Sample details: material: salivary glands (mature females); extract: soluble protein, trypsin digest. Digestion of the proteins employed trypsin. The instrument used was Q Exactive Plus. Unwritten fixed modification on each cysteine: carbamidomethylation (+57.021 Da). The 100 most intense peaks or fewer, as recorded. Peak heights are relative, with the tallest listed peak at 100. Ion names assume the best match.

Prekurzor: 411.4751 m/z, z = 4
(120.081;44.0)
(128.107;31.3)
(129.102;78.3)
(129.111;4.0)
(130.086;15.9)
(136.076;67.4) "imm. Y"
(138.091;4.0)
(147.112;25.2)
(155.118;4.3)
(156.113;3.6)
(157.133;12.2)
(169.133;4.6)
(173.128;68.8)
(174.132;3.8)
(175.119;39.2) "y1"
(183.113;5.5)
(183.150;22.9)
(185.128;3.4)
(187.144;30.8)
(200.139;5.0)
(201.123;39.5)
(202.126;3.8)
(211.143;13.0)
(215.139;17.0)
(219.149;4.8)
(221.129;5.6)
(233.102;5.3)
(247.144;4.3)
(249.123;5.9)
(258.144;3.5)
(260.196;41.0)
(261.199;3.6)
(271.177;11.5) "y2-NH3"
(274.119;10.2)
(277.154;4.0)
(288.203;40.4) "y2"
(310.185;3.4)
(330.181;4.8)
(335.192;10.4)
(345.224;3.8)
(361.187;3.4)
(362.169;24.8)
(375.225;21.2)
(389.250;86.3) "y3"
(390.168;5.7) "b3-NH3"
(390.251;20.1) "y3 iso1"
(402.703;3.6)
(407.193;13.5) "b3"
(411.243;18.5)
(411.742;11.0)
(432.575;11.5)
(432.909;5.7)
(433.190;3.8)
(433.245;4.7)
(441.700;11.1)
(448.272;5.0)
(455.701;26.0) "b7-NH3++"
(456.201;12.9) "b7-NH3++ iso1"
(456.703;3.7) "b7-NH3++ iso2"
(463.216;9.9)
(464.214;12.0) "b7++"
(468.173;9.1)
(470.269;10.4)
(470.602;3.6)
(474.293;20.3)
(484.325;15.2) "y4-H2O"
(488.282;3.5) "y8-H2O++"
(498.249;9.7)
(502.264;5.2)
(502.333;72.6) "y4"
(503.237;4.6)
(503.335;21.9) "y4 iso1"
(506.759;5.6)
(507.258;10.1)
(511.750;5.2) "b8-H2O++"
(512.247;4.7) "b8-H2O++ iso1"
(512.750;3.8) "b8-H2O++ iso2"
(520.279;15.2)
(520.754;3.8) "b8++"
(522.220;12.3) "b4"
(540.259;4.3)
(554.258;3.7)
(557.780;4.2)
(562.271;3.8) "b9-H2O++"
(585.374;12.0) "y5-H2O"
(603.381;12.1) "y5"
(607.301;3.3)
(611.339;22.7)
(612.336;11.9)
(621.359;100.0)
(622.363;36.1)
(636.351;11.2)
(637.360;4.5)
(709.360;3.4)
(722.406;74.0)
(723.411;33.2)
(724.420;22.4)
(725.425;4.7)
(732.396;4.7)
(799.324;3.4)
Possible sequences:
- KYDDKYNLTLTIR | 99%
Mods: none; Chemical formula: C74H119N19O23; Monoisotopic mass: 1641.8726 Da; Intensity explained: 31%; Cleavages seen: 8 of 12; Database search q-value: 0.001